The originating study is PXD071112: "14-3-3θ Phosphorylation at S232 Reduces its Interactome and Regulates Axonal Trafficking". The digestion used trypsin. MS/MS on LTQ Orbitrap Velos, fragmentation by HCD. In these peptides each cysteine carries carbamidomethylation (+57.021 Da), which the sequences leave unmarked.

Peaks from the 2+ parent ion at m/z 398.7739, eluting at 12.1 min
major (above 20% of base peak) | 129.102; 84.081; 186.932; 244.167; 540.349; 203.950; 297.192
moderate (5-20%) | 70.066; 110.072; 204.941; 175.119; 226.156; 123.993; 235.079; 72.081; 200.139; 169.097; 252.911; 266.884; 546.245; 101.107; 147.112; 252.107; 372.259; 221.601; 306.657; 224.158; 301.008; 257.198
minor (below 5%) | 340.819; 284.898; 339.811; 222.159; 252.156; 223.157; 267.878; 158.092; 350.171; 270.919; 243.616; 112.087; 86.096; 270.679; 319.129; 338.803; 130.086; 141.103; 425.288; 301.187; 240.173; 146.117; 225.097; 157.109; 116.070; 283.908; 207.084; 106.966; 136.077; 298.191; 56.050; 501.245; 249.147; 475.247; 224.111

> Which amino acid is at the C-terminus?
K = lysine.

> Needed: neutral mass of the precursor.
795.533 Da [(m/z − 1.00728) × 2].

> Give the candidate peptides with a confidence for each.
KKPAKPK
Assignment confidence: high

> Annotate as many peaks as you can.
70.066: imm. P, 84.081: imm. K-NH3, 101.107: a1, 129.102: y1-H2O, 130.086: y1-NH3, 147.112: y1, 226.156: y2-H2O, 240.173: b2-NH3, 244.167: y2, 257.198: b2, 270.679: y5^2, 372.259: y3, 425.288: b4, 540.349: y5